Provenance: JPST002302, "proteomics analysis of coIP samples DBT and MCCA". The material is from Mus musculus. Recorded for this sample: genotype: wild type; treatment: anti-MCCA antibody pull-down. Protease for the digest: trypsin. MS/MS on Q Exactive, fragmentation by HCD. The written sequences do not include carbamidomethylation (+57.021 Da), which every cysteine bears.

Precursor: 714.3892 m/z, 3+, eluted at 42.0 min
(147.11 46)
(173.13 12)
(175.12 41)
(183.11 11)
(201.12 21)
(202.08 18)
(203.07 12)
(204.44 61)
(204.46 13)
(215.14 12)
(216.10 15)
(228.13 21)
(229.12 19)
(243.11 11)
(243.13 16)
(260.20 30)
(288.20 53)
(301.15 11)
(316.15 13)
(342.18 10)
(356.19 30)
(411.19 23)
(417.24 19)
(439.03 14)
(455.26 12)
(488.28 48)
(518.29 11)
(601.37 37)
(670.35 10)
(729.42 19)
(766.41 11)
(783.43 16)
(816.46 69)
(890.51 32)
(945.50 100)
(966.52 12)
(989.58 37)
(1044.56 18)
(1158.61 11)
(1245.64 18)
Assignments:
y(1) +R: 175.12
y(2) +I: 288.20
y(3) +E: 417.24
y(4) +A: 488.28
y(5) +L: 601.37
y(6) +Q: 729.42
y(7) +S: 816.46
y(8) +E: 945.50
y(9) +V: 1044.56
y(10) +N: 1158.61
y(11) +S: 1245.64
b(2) +LN: 228.13
b(3) +Q: 356.19
b(4) +V: 455.26
b(6) +QS: 670.35
b(7) +L: 783.43
b(7)-NH3: 766.41
b(9)-NH3: 966.52
int(SL-CO): 173.13
int(SL-H2O): 183.11
int(SL): 201.12
int(SN): 202.08
int(EI-CO): 215.14
int(QS): 216.10
int(VE): 229.12
int(NQ): 243.11
int(EI): 243.13
int(SNV): 301.15
int(VES): 316.15
int(NQV): 342.18
Plausible peptides:
1) LNQVQSLISNVESQLAEIR	secure, 99%
Precursor mass error: -1.4 ppm | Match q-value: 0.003 | Precursor neutral mass: 2140.146 Da | Termini: one end was not made by the enzyme | Residues the ladder does not order: L1-N2, Q5-S6